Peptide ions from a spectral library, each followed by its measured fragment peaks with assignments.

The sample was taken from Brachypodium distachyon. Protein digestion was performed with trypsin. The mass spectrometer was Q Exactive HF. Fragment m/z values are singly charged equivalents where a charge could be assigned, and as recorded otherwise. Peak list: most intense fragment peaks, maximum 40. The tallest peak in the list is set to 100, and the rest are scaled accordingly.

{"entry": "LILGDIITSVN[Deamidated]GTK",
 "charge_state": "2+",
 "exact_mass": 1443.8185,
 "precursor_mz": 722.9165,
 "mass_to_charge": [120.081, 129.102, 130.087, 147.113, 171.113, 185.165, 199.180, 201.123, 215.139, 227.175, 248.160, 284.197, 286.140, 295.238, 305.182, 340.259, 371.229, 399.224, 402.199, 420.209, 467.288, 484.313, 494.295, 512.309, 519.277, 606.310, 625.400, 656.403, 689.346, 707.357, 802.431, 820.440, 858.489, 933.525, 1025.602, 1048.553, 1105.573, 1107.565, 1200.652, 1218.658],
 "height": [10.2, 20.7, 3.2, 7.3, 3.9, 2.5, 100.0, 5.3, 5.2, 65.5, 2.5, 2.6, 28.2, 3.0, 16.5, 5.2, 12.8, 18.7, 2.5, 37.4, 2.9, 6.2, 3.2, 16.7, 10.1, 15.6, 4.4, 2.7, 3.4, 38.8, 3.5, 39.0, 4.1, 14.3, 3.5, 9.3, 36.5, 3.1, 4.4, 42.3],
 "annotation": ["", "y1-H2O+", "y1-NH3+", "y1+", "internal LG", "", "a2+", "", "internal IT", "b2+", "y2+", "internal ILG", "internal LGD", "", "y3+", "b3+", "", "internal ILGD", "y4-H2O+", "y4+", "", "a5+", "b5-H2O+", "b5+", "y5+", "y6+", "", "", "y7-H2O+", "y7+", "y8-H2O+", "y8+", "", "y9+", "", "y10+", "y11+", "", "y12-H2O+", "y12+"]}
Est. probability: 99%

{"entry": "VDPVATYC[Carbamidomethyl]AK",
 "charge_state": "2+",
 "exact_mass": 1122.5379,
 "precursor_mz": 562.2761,
 "mass_to_charge": [110.072, 115.087, 129.102, 133.043, 136.076, 147.113, 169.098, 169.134, 175.119, 187.108, 187.144, 197.128, 199.181, 204.080, 210.026, 214.771, 215.049, 215.102, 226.118, 232.075, 288.203, 296.106, 378.182, 415.194, 534.266, 541.244, 543.326, 600.229, 642.292, 711.256, 713.328, 729.268, 759.403, 812.399, 875.307, 887.492, 892.336, 909.450, 1052.360, 1112.603],
 "height": [4.0, 14.5, 11.9, 6.3, 24.6, 5.0, 4.6, 37.0, 16.1, 7.3, 6.5, 16.3, 14.4, 17.2, 7.6, 5.7, 20.4, 5.6, 4.0, 30.0, 5.7, 10.4, 7.0, 5.5, 9.8, 5.1, 6.7, 21.3, 10.6, 4.0, 51.6, 37.2, 5.8, 14.5, 3.7, 4.4, 100.0, 22.0, 6.5, 5.9],
 "annotation": ["", "", "y1-H2O+", "immonium C(cam)", "immonium Y", "y1+", "", "", "", "a2+", "", "", "", "", "", "", "", "b2+", "", "", "", "", "y3+", "", "", "y4+", "", "", "y5+", "", "y6+", "", "", "y7+", "", "", "", "y8+", "", ""]}
Est. probability: 99%

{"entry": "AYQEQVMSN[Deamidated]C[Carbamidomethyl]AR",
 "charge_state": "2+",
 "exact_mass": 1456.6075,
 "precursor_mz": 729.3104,
 "mass_to_charge": [129.102, 136.076, 173.128, 175.119, 181.061, 201.088, 201.123, 207.113, 216.098, 216.144, 235.108, 240.099, 241.082, 258.109, 260.087, 287.135, 292.128, 363.167, 369.139, 406.186, 446.188, 471.256, 492.209, 521.213, 607.262, 608.246, 694.335, 738.302, 739.287, 837.368, 838.359, 901.499, 966.412, 1095.455, 1123.470, 1205.501, 1206.474, 1223.509, 1259.643, 1455.777],
 "height": [28.3, 70.0, 13.1, 45.2, 19.2, 14.4, 11.6, 72.4, 69.3, 16.8, 31.2, 11.6, 12.9, 31.4, 14.4, 16.5, 15.9, 26.6, 20.5, 33.2, 15.5, 16.7, 14.1, 15.9, 29.6, 43.8, 13.8, 39.5, 93.0, 22.8, 59.7, 100.0, 72.5, 86.7, 18.7, 31.2, 11.9, 14.7, 14.9, 80.1],
 "annotation": ["", "immonium Y", "", "y1+", "", "", "", "a2+", "", "", "b2+", "internal QE-H2O", "", "internal QE", "", "", "internal YQ", "b3+", "", "y3+", "", "", "b4+", "y4+", "", "y5+", "", "", "y6+", "", "y7+", "", "y8+", "y9+", "", "y10-H2O+", "", "y10+", "", ""]}
Est. probability: 98%

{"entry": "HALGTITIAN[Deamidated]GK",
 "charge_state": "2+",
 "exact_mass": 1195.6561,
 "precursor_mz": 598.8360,
 "mass_to_charge": [110.072, 120.081, 129.102, 130.087, 136.076, 147.113, 155.081, 173.093, 175.119, 181.109, 186.123, 204.134, 209.103, 214.727, 214.768, 215.427, 216.098, 235.107, 249.160, 274.187, 294.181, 301.186, 304.177, 306.144, 319.161, 322.188, 365.217, 390.198, 468.281, 604.331, 676.383, 694.386, 709.432, 714.408, 875.485, 988.566, 993.541, 1059.606, 1152.661, 1195.684],
 "height": [92.3, 6.7, 54.7, 13.9, 36.0, 24.5, 7.2, 10.0, 34.4, 40.9, 10.3, 47.9, 100.0, 14.2, 7.0, 8.0, 7.5, 9.3, 7.9, 32.4, 13.7, 14.4, 27.9, 16.2, 18.5, 12.5, 7.3, 23.5, 8.3, 11.1, 9.2, 9.1, 7.6, 7.1, 13.4, 36.9, 7.7, 9.7, 8.8, 93.3],
 "annotation": ["immonium H", "", "y1-H2O+", "y1-NH3+", "", "y1+", "", "", "", "a2+", "y2-H2O+", "y2+", "b2+", "", "", "", "", "", "", "", "", "", "b3-H2O+", "", "y3+", "b3+", "", "y4+", "", "y6+", "b7-H2O+", "b7+", "", "", "y9+", "y10+", "b10+", "y11+", "", ""]}
Est. probability: 99%